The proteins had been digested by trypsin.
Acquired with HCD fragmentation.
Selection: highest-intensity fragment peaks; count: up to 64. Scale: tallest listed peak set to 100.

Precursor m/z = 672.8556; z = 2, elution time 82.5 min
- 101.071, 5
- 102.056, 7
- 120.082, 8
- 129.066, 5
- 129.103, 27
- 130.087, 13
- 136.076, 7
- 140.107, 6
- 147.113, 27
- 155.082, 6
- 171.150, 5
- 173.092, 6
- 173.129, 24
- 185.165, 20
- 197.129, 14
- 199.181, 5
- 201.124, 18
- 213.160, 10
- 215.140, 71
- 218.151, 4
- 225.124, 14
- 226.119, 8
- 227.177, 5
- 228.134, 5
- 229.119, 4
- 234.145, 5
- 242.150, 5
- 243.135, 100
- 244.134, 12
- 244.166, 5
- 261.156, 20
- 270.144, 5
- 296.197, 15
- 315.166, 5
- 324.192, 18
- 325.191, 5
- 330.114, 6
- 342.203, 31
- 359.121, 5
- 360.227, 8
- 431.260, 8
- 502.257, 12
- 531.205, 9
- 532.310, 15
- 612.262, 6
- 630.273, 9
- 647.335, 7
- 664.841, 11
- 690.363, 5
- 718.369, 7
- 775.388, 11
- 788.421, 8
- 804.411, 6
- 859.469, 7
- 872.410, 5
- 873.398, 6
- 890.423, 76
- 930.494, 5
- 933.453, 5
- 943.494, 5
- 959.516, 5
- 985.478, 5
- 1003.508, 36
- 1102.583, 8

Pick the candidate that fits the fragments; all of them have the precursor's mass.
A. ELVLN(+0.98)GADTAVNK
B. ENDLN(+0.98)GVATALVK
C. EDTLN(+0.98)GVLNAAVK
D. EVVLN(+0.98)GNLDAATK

Best fit: A
Tally of matched b and y ions: 15 for A, 2 for B, 1 for C and 2 for D.

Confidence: 99%
Interpreted peaks: b2 = 243.135, y9 = 890.423, a2 = 215.140, y10 = 1003.508, b3 = 342.203, y1 = 147.113, y1-H2O = 129.103, y2 = 261.156, int(LV-CO) = 185.165, int(LN(+0.98)-CO) = 201.124, b3-H2O = 324.192, y5 = 532.310, b2-H2O = 225.124, y1-NH3 = 130.087, y10++ = 502.257, y8 = 775.388, int(LV) = 213.160, y3 = 360.227, y4 = 431.260, y11 = 1102.583, a1 = 102.056, y7 = 718.369, y6 = 647.335, y9-NH3 = 873.398, int(TA) = 173.092, int(TA-H2O) = 155.082, int(GA-CO) = 101.071, b10 = 985.478, y6-H2O++ = 315.166, int(N(+0.98)GAD) = 359.121, y9-H2O = 872.410, int(GA) = 129.066, int(LN(+0.98)) = 229.119